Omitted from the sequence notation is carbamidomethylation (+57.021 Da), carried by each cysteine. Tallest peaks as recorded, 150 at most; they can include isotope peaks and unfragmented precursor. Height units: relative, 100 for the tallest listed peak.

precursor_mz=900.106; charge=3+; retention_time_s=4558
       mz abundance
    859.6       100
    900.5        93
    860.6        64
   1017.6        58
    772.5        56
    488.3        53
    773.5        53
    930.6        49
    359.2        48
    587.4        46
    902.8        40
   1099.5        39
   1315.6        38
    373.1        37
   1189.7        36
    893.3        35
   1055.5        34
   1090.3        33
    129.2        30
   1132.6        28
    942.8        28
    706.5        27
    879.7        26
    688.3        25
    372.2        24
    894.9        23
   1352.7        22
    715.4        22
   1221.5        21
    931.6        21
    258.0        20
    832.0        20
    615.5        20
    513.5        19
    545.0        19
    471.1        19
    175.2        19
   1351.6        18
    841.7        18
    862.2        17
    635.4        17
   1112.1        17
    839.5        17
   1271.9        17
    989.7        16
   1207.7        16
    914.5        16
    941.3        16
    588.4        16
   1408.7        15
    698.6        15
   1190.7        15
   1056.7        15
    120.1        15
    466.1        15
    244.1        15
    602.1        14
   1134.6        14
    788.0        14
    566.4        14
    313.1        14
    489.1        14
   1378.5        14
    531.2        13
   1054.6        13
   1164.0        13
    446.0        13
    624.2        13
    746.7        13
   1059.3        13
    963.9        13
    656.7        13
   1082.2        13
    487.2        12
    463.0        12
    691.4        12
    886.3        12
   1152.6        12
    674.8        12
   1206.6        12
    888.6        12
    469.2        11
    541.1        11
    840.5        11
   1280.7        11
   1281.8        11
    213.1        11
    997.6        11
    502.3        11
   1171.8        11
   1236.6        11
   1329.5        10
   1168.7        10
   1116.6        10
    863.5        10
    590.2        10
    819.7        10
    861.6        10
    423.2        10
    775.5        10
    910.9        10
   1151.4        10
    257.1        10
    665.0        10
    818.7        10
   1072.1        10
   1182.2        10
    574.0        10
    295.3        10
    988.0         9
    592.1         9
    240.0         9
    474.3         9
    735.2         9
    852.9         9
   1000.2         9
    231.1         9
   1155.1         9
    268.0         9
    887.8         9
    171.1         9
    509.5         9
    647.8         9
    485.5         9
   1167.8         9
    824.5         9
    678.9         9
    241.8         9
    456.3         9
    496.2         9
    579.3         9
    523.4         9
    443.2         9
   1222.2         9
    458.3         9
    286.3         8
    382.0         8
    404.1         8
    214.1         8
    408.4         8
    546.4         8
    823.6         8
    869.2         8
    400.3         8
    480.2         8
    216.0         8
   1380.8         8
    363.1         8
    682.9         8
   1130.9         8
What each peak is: 859.6 [y8], 860.6 [y8 isotope], 1017.6 [y10], 772.5 [y7], 488.3 [y4], 930.6 [y9], 359.2 [y3], 587.4 [y5], 1099.5 [y22++], 1189.7 [y12], 1132.6 [y11], 706.5 [b7], 715.4 [y6], 931.6 [y9 isotope], 175.2 [y1], 1351.6 [b13], 841.7 [b17++], 588.4 [y5 isotope], 1408.7 [b14], 1190.7 [y12 isotope], 120.1 [imm(F)], 1134.6 [b11-NH3], 489.1 [y4 isotope], 1280.7 [b12], 1281.8 [b12 isotope], 502.3 [b5], 474.3 [b9++ or a5]
Proposed peptide: SGLDEGFIKGFEAGTGDSASGQVEALR
Confidence: 99%
Calculated monoisotopic mass: 2697.2882 Da
Explained intensity: 32%

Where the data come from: Sample organism: Methylorubrum extorquens PA1. Sample details: strain: PA1; material: bacterial cells; setting: in planta (Arabidopsis thaliana phyllosphere). Enzyme used for proteolysis: trypsin. Precursors were fragmented using HCD; instrument: Orbitrap Fusion. Fragment m/z values are accurate only to about 0.5.